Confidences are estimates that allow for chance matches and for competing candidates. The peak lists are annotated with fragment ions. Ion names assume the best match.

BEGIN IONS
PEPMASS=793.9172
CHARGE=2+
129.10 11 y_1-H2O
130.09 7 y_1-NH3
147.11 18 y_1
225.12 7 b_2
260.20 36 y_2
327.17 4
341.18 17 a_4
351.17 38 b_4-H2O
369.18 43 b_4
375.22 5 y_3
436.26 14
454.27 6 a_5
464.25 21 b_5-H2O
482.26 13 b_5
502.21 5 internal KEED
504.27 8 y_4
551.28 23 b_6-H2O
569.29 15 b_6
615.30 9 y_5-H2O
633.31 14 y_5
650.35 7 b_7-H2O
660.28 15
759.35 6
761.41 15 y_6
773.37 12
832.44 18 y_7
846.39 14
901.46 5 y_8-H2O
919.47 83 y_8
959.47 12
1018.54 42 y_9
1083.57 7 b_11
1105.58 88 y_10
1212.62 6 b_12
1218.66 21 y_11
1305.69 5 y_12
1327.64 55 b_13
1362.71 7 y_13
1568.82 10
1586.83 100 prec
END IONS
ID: (-17.03)-QLGSLSVSAKEEDIK (prob. 0.99)
Modifications: cyclisation to pyroglutamate on the N-terminus; Error: -0.0 ppm; Bonds covered: 13 of 14; From protein: Maternal protein exuperantia (LOC113506357, A0A7E5WWX7); Taxon: Trichoplusia ni; Observed mass: 1585.820 Da; Stretches of unproven order: Q1-L2

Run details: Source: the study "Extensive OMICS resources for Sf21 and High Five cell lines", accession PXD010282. The study covers Spodoptera frugiperda and Trichoplusia ni. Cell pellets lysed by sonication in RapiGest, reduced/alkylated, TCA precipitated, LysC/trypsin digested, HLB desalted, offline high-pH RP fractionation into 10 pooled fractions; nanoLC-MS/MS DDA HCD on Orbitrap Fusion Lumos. The sample: strain: High Five; material: cells; extract: tryptic peptides, high pH reversed-phase prefractionated; method: MaxQuant Andromeda peak list, HCD FTMS. The proteins were cleaved with trypsin. Fragments with a clear isotope pattern were recalculated as singly charged ions.